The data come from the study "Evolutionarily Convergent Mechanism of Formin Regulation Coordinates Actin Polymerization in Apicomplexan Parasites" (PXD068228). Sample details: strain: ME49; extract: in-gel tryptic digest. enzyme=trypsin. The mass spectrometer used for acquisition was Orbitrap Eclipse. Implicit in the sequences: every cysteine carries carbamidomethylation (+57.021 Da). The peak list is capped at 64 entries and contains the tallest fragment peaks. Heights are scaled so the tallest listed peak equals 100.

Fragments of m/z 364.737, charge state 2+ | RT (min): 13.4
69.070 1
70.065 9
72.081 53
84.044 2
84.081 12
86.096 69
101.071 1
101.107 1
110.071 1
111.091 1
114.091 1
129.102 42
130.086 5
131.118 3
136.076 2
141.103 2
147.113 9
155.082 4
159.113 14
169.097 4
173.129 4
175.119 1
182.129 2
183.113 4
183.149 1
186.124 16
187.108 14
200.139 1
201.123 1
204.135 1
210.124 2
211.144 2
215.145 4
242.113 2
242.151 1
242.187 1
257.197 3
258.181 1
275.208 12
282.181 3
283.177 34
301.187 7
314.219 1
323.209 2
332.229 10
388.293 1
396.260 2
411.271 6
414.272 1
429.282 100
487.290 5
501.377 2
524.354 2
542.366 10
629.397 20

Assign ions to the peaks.
mz,ion
70.07,immonium P
72.08,immonium V
84.08,immonium K-NH3
86.10,immonium L/I
101.11,immonium K
129.10,y1-H2O
130.09,y1-NH3
147.11,y1
155.08,int PG
159.11,a2
169.10,b2-H2O
173.13,int SI-CO
183.11,int SI-H2O
183.15,int IP-CO
186.12,int GK
187.11,b2
201.12,int SI
211.14,int IP
215.15,y4++
257.20,y2-H2O
258.18,y2-NH3
275.21,y2
282.18,b3-H2O
283.18,int PGK
314.22,y3-H2O
332.23,y3
396.26,int IPGK
411.27,y4-H2O
429.28,y4
542.37,y5
629.40,y6

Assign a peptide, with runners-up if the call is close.
VSIPGKK, 0.99